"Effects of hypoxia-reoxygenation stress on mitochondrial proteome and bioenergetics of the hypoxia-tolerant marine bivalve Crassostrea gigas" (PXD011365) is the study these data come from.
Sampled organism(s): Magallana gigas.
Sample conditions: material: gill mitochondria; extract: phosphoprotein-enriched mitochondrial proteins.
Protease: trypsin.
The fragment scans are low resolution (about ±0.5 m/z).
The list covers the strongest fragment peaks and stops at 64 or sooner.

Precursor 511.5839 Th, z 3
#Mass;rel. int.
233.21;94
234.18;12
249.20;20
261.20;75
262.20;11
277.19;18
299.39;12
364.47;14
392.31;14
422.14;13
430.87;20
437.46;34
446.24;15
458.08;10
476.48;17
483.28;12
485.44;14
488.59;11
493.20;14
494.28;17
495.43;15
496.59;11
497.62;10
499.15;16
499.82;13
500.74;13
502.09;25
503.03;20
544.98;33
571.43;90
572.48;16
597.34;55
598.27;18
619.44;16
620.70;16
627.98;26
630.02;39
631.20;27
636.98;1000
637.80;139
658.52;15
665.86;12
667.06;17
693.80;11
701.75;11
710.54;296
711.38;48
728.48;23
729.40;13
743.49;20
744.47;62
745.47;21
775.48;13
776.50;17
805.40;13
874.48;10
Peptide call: IFMLNWMSPHEK
Confidence in the match: 99%
Mods: none | Monoisotopic mass: 1531.7316 Da | Error: -1.1 ppm | Share of listed intensity explained: 64% | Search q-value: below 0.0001 | Residues the ladder does not order: L4-W6, S8-K12
Explained peaks: y5 at 597.34, y6 at 728.48, y9++ at 571.43, y10++ at 636.98, y11++ at 710.54, b2 at 261.20, y10-H2O++ at 627.98, a2 at 233.21, y5 13C at 598.27, y6 13C at 729.40